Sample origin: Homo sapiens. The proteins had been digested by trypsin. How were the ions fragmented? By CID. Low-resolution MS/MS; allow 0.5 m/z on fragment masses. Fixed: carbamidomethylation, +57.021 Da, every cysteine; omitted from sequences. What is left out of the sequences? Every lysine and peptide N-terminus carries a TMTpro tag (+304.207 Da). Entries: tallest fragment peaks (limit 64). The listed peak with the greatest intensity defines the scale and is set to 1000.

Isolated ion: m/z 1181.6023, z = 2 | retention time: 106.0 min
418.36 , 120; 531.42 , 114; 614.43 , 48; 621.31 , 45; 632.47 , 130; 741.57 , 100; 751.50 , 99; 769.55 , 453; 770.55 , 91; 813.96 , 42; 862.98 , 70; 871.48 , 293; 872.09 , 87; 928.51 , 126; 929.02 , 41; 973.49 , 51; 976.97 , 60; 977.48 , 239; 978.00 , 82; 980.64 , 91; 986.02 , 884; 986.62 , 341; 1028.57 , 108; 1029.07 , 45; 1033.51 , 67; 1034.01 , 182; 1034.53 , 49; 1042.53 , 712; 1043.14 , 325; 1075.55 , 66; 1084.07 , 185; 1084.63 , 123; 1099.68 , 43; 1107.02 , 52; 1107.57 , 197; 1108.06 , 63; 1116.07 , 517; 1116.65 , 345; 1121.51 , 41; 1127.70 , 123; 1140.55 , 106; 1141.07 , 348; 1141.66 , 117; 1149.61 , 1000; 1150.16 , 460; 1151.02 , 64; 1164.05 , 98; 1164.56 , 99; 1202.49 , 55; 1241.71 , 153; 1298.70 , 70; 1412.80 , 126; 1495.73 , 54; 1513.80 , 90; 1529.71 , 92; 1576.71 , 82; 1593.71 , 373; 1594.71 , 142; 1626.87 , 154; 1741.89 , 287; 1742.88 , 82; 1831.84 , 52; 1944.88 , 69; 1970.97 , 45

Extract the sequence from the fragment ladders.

Precursor (2+) at m/z 1181.6023: neutral mass 2361.190 Da.

y series | from C-terminus | start H2O + H+ (19.018):
y? 621.31: +602.29 = unidentified residues
y? 1121.51: +500.20 = unidentified residues
y? 1593.71: +472.20 = unidentified residues
y? 1831.84: +238.13 = a mass that would fit H + T
y? 1944.88: +113.04 = L/I
The whole peptide (MH+) lies 417.32 above the last y ion, matching L/I with the terminal +304.21

Stepping through the b ions from the N-terminus, beginning from a proton (1.007):
b1 418.36: +417.35 = L/I with the terminal +304.21
b2 531.42: +113.06 = L/I
b3 632.47: +101.05 = T
b4 769.55: +137.08 = H
b6 980.64: +211.09 = a mass that would fit N + P
b7 1127.70: +147.06 = F
b8 1241.71: +114.01 = N
b9 1298.70: +56.99 = G
b10 1412.80: +114.10 = N
b11 1513.80: +101.00 = T
b12 1626.87: +113.07 = L/I
b13 1741.89: +115.02 = D
b15 1970.97: +229.08 = a mass that would fit D + N, or Q + T
From the final b ion to the full peptide (MH+, water subtracted): 373.22 = unidentified residues

These singly charged ions give only part of the sequence: LLTH[211.09 Da]FNGNTLD[229.08 Da][373.22 Da]. I and L are not distinguished.

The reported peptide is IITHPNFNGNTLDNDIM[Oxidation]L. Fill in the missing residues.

The gap of 211.09 is PN, calculated 211.096.
The gap of 229.08 is ND, calculated 229.070.
The gap of 373.22 is IM[Oxidation]L, calculated 373.204.
Peptide mass: 2361.196 Da (calculated).

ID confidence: 0.99
Assignments:
  418.36 b1
  531.42 b2
  614.43 b3-H2O
  621.31 y5
  632.47 b3
  741.57 a4
  751.50 b4-H2O
  769.55 b4
  770.55 b4 13C
  813.96 b12^2
  871.48 b13^2
  928.51 b14^2
  980.64 b6
  986.02 b15^2
  1042.53 b16^2
  1099.68 a7
  1116.07 b17^2
  1121.51 y10
  1127.70 b7
  1241.71 b8
  1298.70 b9
  1412.80 b10
  1495.73 b11-H2O
  1513.80 b11
  1576.71 y14-NH3
  1593.71 y14
  1594.71 y14 13C
  1626.87 b12
  1741.89 b13
  1742.88 b13 13C
  1831.84 y16
  1944.88 y17
  1970.97 b15